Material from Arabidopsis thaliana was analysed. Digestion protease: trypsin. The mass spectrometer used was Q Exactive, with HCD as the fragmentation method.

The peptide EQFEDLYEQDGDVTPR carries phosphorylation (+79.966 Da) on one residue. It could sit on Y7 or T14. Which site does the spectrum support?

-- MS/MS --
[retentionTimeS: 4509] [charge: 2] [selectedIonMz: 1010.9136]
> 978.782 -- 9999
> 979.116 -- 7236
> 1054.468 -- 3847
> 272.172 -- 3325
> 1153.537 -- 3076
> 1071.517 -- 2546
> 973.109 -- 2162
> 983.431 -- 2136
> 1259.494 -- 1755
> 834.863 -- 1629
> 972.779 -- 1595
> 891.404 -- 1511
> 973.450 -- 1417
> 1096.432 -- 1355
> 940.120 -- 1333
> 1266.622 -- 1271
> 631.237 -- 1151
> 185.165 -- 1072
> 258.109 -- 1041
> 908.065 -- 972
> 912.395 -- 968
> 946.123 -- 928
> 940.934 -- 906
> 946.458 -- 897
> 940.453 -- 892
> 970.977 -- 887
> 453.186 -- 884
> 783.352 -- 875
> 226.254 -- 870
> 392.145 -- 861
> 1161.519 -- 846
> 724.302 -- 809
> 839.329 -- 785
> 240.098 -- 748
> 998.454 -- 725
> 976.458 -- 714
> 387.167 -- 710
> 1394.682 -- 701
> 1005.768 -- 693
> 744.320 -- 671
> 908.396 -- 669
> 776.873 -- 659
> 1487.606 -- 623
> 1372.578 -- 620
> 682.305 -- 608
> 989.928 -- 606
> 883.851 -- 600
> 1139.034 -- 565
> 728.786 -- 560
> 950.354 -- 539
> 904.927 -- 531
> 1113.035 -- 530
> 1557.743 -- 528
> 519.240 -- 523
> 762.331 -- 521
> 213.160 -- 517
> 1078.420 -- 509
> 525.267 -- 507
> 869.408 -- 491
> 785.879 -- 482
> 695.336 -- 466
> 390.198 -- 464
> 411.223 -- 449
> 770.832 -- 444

The modification is on T14: EQFEDLYEQDGDVT[+79.9663]PR. The assignment to T14 agrees with y3 at 453.186, y6 at 724.302 and y9 at 1096.432, while the assignment to Y7 does not.

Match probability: 0.99
Explained peaks: 240.10: b2-H2O, 258.11: b2, 272.17: y2, 387.17: b3-H2O, 392.15: FED internal, 453.19: y3, 631.24: b5-H2O, 724.30: y6, 762.33: b6, 839.33: y7, 869.41: y8-H3PO4, 950.35: y8-NH3, 998.45: y9-H3PO4, 1078.42: y9-H2O, 1096.43: y9, 1161.52: y10-H3PO4, 1259.49: y10, 1372.58: y11, 1487.61: y12